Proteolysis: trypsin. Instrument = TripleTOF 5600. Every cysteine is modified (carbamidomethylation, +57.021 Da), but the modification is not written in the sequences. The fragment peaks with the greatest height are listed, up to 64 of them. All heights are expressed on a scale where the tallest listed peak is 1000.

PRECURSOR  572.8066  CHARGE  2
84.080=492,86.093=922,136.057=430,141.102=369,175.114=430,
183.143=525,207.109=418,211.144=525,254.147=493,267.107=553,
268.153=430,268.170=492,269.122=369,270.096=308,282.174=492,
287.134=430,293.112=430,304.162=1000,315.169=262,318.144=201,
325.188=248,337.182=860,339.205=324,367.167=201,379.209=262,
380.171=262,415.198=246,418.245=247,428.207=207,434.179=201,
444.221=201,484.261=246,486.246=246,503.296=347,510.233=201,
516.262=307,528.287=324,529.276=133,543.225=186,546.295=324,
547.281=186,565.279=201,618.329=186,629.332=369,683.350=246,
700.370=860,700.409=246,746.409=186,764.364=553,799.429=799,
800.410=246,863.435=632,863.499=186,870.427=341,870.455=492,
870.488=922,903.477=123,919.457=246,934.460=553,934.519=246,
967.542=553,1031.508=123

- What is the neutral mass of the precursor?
  A neutral mass of 1143.599 Da follows from (m/z − 1.00728) × 2.

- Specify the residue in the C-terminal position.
  Arginine, i.e. R.

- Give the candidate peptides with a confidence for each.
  {"LPAVAM(ox)LEER": "99%"}

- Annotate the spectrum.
  b2 (211.144); y2-NH3 (287.134); y2 (304.162); internal PAVA (339.205); y3-H2O (415.198); y9-CH4SO²⁺ (484.261); y9²⁺ (516.262); y4-H2O (528.287); y4 (546.295); y6 (764.364); y7-CH4SO (799.429); y7 (863.435); y8 (934.460); y9 (1031.508)

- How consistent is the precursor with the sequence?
  The error is +2.5 ppm, given a calculated m/z of 572.8052.

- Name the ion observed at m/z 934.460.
  At m/z 934.460: y8, corresponding to the last 8 residues (AVAMLEER), charge 1+.

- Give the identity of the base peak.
  The peak at m/z 304.162 is assigned to y2, which represents the last 2 residues (ER), charge 1+.

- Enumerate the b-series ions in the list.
  b2.